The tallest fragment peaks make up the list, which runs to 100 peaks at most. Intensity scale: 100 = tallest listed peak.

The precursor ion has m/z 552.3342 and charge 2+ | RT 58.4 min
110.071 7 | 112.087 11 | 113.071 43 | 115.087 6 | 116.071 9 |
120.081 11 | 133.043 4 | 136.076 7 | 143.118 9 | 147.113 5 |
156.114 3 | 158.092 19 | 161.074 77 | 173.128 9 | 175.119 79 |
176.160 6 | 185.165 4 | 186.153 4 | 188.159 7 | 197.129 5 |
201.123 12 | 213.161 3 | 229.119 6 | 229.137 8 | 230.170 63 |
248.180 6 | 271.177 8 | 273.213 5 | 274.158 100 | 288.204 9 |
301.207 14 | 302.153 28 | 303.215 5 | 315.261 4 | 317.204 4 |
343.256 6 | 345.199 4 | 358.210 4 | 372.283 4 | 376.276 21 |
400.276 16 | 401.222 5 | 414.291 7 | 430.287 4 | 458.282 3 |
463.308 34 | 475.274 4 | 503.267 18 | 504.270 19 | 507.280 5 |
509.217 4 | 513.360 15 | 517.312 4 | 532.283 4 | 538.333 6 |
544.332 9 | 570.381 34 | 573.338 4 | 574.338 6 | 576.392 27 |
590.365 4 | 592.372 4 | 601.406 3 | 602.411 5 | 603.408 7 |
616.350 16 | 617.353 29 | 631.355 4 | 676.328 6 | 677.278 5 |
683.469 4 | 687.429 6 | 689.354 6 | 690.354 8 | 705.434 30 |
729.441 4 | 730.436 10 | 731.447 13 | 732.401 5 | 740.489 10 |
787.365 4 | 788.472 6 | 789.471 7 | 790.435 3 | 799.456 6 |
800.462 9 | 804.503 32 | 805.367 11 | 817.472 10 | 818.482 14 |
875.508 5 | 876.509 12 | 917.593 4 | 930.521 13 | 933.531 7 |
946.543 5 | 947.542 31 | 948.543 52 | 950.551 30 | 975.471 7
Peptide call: (+229.16)-SGELISLR
ID confidence: 90%
Mods: a TMT 6/10/11-plex tag on the N-terminus
Molecular formula: C45[13C]4H87N12[15N]O15
Calculated monoisotopic mass: 1102.6549 Da
Precursor mass error: -1.0 ppm
Intensity explained: 20%
Cleavages seen: 7 of 7
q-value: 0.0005
Source protein: Sperm-associated antigen 5 (SPAG5, Q96R06)
Protein positions: 1062-1069
Protein's organism: Homo sapiens
Neutral mass: 1102.654 Da
Order taken from the database: none
Labelled peaks: 112.09 [imm(R-17)], 158.09 [y1-17], 175.12 [y1], 230.17 [whole tag], 271.18 [y2-17], 288.20 [y2], 301.21 [y5(2+)], 317.20 [b1], 358.21 [y3-17], 475.27 [a3], 503.27 [b3], 601.41 [y5], 616.35 [b4], 729.44 [b5], 730.44 [y6]

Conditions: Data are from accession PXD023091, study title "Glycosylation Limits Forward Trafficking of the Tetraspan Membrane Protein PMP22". Sampled organism(s): Homo sapiens. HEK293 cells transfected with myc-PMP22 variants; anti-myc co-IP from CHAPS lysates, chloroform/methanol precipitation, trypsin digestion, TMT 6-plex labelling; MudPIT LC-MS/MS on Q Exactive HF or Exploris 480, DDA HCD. Sample details: strain: HEK293; material: cell lysate; treatment: anti-myc co-immunoprecipitation (PMP22 bait); extract: anti-myc immunoprecipitate; method: TMT 6-plex, MudPIT LC-MS/MS. Proteolytic enzyme: trypsin. Ions fragmented via HCD.